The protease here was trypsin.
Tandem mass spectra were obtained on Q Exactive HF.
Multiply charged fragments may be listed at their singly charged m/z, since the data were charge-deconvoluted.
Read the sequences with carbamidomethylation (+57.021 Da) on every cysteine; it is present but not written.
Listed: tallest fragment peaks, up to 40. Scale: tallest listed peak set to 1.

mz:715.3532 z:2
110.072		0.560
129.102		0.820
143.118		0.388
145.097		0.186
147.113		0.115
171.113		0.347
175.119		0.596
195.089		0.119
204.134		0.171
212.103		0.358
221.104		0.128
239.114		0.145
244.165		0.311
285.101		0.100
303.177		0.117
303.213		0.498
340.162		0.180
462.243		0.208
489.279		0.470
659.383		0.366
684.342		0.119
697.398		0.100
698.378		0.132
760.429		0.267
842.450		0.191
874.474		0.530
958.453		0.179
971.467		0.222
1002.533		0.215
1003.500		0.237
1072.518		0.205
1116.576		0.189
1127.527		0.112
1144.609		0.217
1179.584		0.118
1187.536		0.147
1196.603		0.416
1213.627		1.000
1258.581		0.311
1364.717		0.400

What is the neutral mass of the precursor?
1428.692 Da, found by subtracting 1.00728 from the m/z and multiplying the difference by 2.

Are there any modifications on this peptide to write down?
None.

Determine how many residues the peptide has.
Residues: 13.

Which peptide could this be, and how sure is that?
{"TDPNQNTGISVQR": "confident"}

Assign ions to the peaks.
175.119 y1 | 303.177 y2 | 340.162 int. PNQ | 489.279 y4 | 659.383 y6 | 760.429 y7 | 874.474 y8 | 1002.533 y9 | 1116.576 y10 | 1127.527 b11 | 1196.603 y11-NH3 | 1213.627 y11

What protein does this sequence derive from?
Pectinesterase (LOC100831935, I1HEX8), residues 433 to 445.

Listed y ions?
y1, y2, y4, y6, y7, y8, y9, y10 and y11.

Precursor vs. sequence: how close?
Against the calculated m/z of 715.3551, the error is -2.7 ppm.

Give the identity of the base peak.
mz=1213.627; ion=y11; description=the last 11 residues (PNQNTGISVQR), charge 1+